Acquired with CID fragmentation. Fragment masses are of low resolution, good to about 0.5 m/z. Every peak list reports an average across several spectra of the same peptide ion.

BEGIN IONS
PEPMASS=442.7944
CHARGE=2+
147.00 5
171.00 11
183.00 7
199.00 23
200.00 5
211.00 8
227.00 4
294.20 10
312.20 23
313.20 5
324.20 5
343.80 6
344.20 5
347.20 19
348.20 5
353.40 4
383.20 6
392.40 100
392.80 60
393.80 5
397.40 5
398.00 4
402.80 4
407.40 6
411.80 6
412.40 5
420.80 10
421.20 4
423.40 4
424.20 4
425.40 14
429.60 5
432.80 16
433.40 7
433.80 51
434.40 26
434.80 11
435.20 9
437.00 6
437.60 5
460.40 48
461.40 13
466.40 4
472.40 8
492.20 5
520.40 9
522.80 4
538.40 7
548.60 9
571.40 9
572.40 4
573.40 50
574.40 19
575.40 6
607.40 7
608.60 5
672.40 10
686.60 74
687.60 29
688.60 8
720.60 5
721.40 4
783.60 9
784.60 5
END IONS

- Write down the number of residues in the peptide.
  Residues: 8.

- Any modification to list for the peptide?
  No.

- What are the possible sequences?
  TPLLLSIK
Match confidence: 0.99

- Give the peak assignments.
  147.00 is y1, 171.00 is a2, 199.00 is b2, 294.20 is b3-H2O, 312.20 is b3, 347.20 is y3, 392.40 is y7^2, 407.40 is b4-H2O, 425.40 is b4, 433.80 is precursor-H2O^2, 460.40 is y4, 461.40 is y4 13C, 520.40 is b5-H2O, 538.40 is b5, 573.40 is y5, 574.40 is y5 13C, 607.40 is b6-H2O, 686.60 is y6, 687.60 is y6 13C, 720.60 is b7-H2O, 783.60 is y7, 784.60 is y7 13C

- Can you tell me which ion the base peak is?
  The annotation at m/z 392.40 is y7^2, which stands for the last 7 residues (PLLLSIK), charge 2+.

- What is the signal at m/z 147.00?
  The signal at m/z 147.00 is annotated y1: the last residue (K), charge 1+.